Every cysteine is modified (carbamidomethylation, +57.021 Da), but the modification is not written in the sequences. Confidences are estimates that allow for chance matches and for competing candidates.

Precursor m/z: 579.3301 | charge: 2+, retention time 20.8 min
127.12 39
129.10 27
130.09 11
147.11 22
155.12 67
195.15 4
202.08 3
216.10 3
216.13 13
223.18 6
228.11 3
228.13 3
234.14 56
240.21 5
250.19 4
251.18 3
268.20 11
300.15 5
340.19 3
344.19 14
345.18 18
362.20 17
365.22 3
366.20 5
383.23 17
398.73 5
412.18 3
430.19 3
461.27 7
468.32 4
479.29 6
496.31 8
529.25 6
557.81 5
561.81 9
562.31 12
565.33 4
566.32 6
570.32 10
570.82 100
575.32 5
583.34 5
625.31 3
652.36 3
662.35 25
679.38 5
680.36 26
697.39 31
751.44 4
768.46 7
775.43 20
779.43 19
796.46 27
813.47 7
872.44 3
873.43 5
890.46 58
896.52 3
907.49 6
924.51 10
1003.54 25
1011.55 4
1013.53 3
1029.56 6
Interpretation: (+26)-KLDLSNVQSK (0.90)
Modifications: an acetaldehyde adduct on the N-terminus
Precursor error: +0.4 ppm
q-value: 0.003
Protein: Microtubule-associated protein tau (MAPT, P10636)
Protein positions: 598-607
Neutral mass: 1156.646 Da
Order taken from the database: none
Marked peaks: 570.82 precursor-NH3++, 155.12 b1+, 890.46 y8+, 234.14 y2+, 127.12 a1+, 697.39 b6+, 129.10 y1-H2O+, 796.46 b7+, 680.36 b6-NH3+, 662.35 y6+, 1003.54 y9+, 147.11 y1+, 775.43 y7+, 779.43 b7-NH3+, 345.18 y3-NH3+, 362.20 y3+, 383.23 b3+, 344.19 y3-H2O+, 216.13 y2-H2O+, 130.09 y1-NH3+, 268.20 b2+, 924.51 b8+, 570.32 precursor-H2O++, 496.31 b4+, 461.27 y4+, 768.46 a7+, 479.29 b4-NH3+, 907.49 b8-NH3+, 566.32 b5-NH3+, 575.32 y5+, 366.20 b3-NH3+, 583.34 b5+, 679.38 b6-H2O+, 240.21 a2+, 398.73 b7++, 873.43 y8-NH3+, 565.33 b5-H2O+, 468.32 a4+, 250.19 b2-H2O+, 1011.55 b9+, 251.18 b2-NH3+, 365.22 b3-H2O+, 340.19 b6-H2O++, 216.10 int QS, 228.13 int VQ, 430.19 int DLSN, 896.52 a8+, 872.44 y8-H2O+, 202.08 int SN

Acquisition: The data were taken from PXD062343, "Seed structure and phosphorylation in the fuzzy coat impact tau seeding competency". The biological material was derived from Homo sapiens. The sample: treatment: SAPK4 (MAPK13) kinase. Peptides were produced with trypsin as the protease. MS2 spectra: HCD, acquired on Orbitrap Exploris 480.